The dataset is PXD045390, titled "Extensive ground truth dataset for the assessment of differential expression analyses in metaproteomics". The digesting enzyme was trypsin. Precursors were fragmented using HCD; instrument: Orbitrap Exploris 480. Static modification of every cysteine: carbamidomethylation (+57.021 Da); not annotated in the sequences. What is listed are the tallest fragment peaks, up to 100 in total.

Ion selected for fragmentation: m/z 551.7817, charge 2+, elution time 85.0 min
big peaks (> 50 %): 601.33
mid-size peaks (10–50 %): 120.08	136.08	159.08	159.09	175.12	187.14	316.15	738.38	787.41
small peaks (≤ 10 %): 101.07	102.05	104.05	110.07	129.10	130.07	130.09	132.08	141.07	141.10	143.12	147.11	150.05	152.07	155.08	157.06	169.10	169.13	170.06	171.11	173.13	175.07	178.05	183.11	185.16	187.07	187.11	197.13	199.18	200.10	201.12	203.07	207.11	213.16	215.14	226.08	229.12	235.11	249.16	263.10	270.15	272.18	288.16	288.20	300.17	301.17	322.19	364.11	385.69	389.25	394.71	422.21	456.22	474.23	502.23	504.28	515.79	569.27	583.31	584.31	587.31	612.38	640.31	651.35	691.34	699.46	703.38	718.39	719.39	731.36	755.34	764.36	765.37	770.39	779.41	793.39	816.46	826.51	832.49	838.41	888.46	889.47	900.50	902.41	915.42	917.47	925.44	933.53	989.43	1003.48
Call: SDIWPSELR
Confidence: 99%
Next best: none in contention
Calculated mass: 1101.5455 Da
Mass error: +3.1 ppm
Cleavages seen: 6 of 8
Observed mass: 1101.549 Da
Residues the ladder does not order: S1-D2, S6-E7
Peak identities:
- 102.05: immonium E
- 159.09: immonium W
- 175.07: a2
- 175.12: y1
- 201.12: internal-DI-28
- 203.07: b2
- 229.12: internal-DI
- 272.18: internal-IW-28
- 288.16: a3
- 288.20: y2
- 300.17: internal-IW
- 301.17: y5(2+)
- 316.15: b3
- 385.69: y6-17(2+)
- 474.23: a4
- 502.23: b4
- 504.28: y4
- 584.31: y5-17
- 601.33: y5
- 787.41: y6
- 900.50: y7